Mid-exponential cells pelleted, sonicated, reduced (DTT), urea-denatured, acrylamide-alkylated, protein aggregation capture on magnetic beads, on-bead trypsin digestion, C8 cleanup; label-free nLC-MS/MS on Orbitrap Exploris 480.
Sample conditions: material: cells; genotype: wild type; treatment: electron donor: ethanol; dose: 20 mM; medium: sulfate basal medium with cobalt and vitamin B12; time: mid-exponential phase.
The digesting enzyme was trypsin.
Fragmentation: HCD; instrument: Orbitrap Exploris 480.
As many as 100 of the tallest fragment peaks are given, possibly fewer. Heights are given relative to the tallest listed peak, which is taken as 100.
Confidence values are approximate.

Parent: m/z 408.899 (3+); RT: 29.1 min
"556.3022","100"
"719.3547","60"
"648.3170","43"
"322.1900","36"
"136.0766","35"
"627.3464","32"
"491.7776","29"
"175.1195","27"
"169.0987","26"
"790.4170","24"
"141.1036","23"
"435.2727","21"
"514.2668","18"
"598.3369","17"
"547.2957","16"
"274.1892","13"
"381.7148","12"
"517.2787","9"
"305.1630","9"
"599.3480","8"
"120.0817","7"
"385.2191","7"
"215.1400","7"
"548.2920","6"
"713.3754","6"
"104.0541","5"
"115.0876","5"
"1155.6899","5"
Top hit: LERLDYLFR, very strong
PTMs: none
Chemical formula: C57H89N15O15
Calculated monoisotopic mass: 1223.6663 Da
Cleavages seen: 7 of 8
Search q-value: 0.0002
Observed mass: 1223.675 Da
Residues the ladder does not order: R3-L4
Ions assigned: y8^2 (556.3022); y2 (322.1900); imm Y (136.0766); b5 (627.3464); y7^2 (491.7776); y1 (175.1195); b6 (790.4170); y3 (435.2727); internal-ERLD (514.2668); y4 (598.3369); y8-H2O^2 (547.2957); b8-NH3^2 (517.2787); y2-NH3 (305.1630); imm F (120.0817); internal-RLD (385.2191); a2 (215.1400); y5 (713.3754)